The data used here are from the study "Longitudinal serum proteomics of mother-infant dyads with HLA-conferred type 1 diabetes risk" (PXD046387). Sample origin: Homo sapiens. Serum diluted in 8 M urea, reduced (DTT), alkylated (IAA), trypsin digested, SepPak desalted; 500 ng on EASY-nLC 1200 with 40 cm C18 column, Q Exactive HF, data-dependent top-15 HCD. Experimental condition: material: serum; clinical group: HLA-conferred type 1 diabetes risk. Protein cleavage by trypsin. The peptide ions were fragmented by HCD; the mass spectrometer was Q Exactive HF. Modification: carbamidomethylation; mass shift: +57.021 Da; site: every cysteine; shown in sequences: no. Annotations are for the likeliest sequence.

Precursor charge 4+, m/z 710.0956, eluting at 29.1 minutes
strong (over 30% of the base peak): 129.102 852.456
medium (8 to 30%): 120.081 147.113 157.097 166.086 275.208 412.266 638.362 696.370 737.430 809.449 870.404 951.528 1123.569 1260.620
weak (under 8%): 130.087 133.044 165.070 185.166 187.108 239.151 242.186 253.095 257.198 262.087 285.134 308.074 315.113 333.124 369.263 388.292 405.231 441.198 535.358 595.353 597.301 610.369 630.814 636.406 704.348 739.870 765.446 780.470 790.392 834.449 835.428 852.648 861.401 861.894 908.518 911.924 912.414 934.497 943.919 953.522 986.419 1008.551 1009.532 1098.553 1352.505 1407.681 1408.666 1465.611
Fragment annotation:
y1 +K: 147.113
y2 +K: 275.208
y3 +L: 388.292
y4 +F: 535.358
y5 +T: 636.406
y6 +E: 765.446
y9 +DNE: 1123.569
y10 +H: 1260.620
y10++: 630.814
y11 +F: 1407.681
y11++: 704.348
y12++ +A: 739.870
y13++ +T: 790.392
y14++ +C: 870.404
y15++ +M(+15.99): 943.919
y21+++: 861.401
b1 +(+43.01)-L: 157.097
b3 +VR: 412.266
b5 +PE: 638.362
b6 +V: 737.430
b7 +D: 852.456
b8 +V: 951.528
b9 +M(+15.99): 1098.553
y1-NH3: 130.087
y2-H2O: 257.198
y14-NH3++: 861.894
y15-CH4SO++: 911.924
b7-H2O: 834.449
b7-NH3: 835.428
b8-NH3: 934.497
a1: 129.102
a5: 610.369
int. LK: 242.186
int. HD: 253.095
int. CT: 262.087
int. FH: 285.134
int. M(+15.99)C: 308.074
int. CTA-H2O: 315.113
int. CTA: 333.124
int. PEVD: 441.198
imm. F: 120.081
imm. C(cam): 133.044
Assignment: (+43.01)-LVRPEVDVM(+15.99)CTAFHDNEETFLKK [probable]
Theoretical neutral mass: 2836.3524 Da
Share of listed intensity explained: 82%
Bonds covered: 19 of 22
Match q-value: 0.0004
From protein: Albumin (ALB, P02768)
Precursor neutral mass: 2836.353 Da
Order taken from the database: P4-E5, D15-E17